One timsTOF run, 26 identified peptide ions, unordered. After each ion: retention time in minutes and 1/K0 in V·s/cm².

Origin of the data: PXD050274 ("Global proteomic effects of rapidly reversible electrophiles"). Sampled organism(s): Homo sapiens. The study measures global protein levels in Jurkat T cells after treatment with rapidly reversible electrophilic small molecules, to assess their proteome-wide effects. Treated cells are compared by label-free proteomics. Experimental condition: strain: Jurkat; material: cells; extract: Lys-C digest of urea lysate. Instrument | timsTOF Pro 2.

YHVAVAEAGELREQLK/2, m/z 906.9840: 27.4 min, 1/K0 1.171
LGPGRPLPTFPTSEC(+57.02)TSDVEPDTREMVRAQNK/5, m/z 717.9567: 30.7 min, 1/K0 0.966
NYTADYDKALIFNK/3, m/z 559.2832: 41.2 min, 1/K0 0.781
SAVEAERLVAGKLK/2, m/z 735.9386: 26.3 min, 1/K0 1.006
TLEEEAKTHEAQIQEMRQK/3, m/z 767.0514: 24.9 min, 1/K0 0.976
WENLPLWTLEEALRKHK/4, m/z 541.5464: 42.1 min, 1/K0 0.775
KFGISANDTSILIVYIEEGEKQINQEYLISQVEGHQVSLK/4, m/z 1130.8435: 51.5 min, 1/K0 1.248
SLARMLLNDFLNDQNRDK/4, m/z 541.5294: 41.5 min, 1/K0 0.795
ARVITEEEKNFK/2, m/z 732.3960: 19.0 min, 1/K0 0.982
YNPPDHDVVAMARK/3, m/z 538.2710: 22.5 min, 1/K0 0.816
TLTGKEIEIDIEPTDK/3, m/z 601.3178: 31.4 min, 1/K0 0.796
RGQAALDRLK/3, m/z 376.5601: 17.0 min, 1/K0 0.708
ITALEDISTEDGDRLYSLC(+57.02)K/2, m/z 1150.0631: 36.3 min, 1/K0 1.270
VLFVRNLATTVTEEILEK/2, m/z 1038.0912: 47.0 min, 1/K0 1.242
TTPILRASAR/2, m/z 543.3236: 19.7 min, 1/K0 0.885
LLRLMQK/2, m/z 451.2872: 24.0 min, 1/K0 0.807
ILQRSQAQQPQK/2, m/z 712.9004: 13.9 min, 1/K0 0.961
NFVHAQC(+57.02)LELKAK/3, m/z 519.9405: 24.5 min, 1/K0 0.794
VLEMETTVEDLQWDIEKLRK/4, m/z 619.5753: 44.4 min, 1/K0 0.827
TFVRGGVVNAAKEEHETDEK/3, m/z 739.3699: 19.5 min, 1/K0 0.948
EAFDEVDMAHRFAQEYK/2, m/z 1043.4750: 33.5 min, 1/K0 1.162
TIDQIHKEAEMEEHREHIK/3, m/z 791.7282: 21.6 min, 1/K0 0.978
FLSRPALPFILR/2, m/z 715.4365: 40.5 min, 1/K0 1.012
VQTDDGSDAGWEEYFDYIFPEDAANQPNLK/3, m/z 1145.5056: 51.2 min, 1/K0 1.049
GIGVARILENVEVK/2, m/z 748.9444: 36.6 min, 1/K0 1.031
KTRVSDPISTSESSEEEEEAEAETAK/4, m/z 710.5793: 24.0 min, 1/K0 0.906